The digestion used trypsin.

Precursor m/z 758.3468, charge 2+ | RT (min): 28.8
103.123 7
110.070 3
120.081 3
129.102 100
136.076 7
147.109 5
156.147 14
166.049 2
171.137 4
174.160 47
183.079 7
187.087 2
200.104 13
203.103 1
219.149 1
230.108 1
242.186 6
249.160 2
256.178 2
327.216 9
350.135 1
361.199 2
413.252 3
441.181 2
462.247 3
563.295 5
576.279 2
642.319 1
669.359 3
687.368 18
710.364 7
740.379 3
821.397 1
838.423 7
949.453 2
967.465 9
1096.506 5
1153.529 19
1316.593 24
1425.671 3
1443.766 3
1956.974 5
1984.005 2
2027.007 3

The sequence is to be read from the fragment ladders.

Precursor m/z 758.3468, charge 2+, neutral mass 1514.679 Da.

The y ladder begins at 19.018 (water plus a proton) and is read from the C-terminus:
y2 361.199: +342.181 = possibly R + W
y3 462.247: +101.048 = T
y4 563.295: +101.048 = T
y5 710.364: +147.069 = F
y6 838.423: +128.059 = Q
y7 967.465: +129.042 = E
y8 1096.506: +129.041 = E
y9 1153.529: +57.023 = G
y10 1316.593: +163.064 = Y
The gap from the last y ion to the whole peptide (MH+) is 199.09, which corresponds to possibly A + Q

What the steps support is <199.09>YGEEQFTT<342.181>; they leave the rest open.

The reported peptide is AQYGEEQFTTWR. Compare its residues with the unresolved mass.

AQ weighs 199.096, for the gap of 199.09.
WR weighs 342.180, for the gap of 342.181.
Whole peptide: calculated 1514.679 Da, measured 1514.679.

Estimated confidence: confident
Peak identities: 120.081 imm(F), 136.076 imm(Y), 183.079 b2-NH3, 200.104 b2, 350.135 internal YGE, 361.199 y2, 462.247 y3, 563.295 y4, 710.364 y5, 821.397 y6-NH3, 838.423 y6, 949.453 y7-H2O, 967.465 y7, 1096.506 y8, 1153.529 y9, 1316.593 y10